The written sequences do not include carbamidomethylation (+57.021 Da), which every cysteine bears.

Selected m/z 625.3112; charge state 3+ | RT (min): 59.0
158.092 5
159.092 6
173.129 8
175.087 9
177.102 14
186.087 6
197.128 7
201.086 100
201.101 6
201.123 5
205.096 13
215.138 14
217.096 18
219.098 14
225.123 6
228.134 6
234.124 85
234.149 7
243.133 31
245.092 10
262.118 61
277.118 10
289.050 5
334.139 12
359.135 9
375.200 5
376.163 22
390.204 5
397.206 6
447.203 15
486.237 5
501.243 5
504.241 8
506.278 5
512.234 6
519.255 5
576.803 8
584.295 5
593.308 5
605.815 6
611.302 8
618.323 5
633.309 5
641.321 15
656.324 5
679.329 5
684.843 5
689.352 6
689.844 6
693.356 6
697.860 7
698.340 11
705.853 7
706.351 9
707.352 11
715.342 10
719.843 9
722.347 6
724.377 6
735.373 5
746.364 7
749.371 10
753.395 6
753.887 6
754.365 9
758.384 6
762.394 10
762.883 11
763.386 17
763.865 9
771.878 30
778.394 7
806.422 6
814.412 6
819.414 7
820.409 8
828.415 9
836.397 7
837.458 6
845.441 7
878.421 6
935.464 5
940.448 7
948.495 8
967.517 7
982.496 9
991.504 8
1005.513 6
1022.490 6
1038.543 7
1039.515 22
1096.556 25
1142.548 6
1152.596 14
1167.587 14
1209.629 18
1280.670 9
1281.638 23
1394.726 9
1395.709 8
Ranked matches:
1) NFNAGGHK[+114.0429]VGLGFELEA | 99%
Molecular formula: C83H124N24O26
Error: -0.0 ppm
Explained intensity: 55%
Cleavages seen: 10 of 16
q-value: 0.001
Source protein: Non-selective voltage-gated ion channel VDAC3 (Vdac3, Q60931)
Position in protein: 267-283
Stretches of unproven order: N1-F2, G5-K8, G12-F13, E16-A17
Identified fragments:
int(NA-28) 158.09
int(GF-28) 177.10
int(NA) 186.09
y2-18 201.09
int(GF) 205.10
int(EL-28) 215.14
y2 219.10
int(EL-18) 225.12
int(GLG) 228.13
a2 234.12
int(EL) 243.13
b2-17 245.09
b2 262.12
int(FE) 277.12
int(GFE) 334.14
b3-17 359.14
b3 376.16
int(FEL) 390.20
b4 447.20
b13-18(2+) 698.34
y13-17(2+) 705.85
y13-17(2+) isotope 706.35
b13(2+) 707.35
b14-18(2+) 762.88
b14-18(2+) isotope 763.39
b14(2+) 771.88
y7 778.39
b15-18(2+) 819.41
b15(2+) 828.42
b8 940.45
b9-17 1022.49
b9 1039.52
b11 1209.63
b13-18 1395.71

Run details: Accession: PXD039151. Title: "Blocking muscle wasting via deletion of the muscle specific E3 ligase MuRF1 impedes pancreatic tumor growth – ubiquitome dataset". The material is from Mus musculus. Sample details: material: tibialis anterior muscle (pooled); extract: diGly (K-ε-GG) ubiquitin remnant peptide enrichment. The peptides result from digestion with trypsin. Instrument used: Orbitrap Fusion Lumos. Fragmentation used: HCD.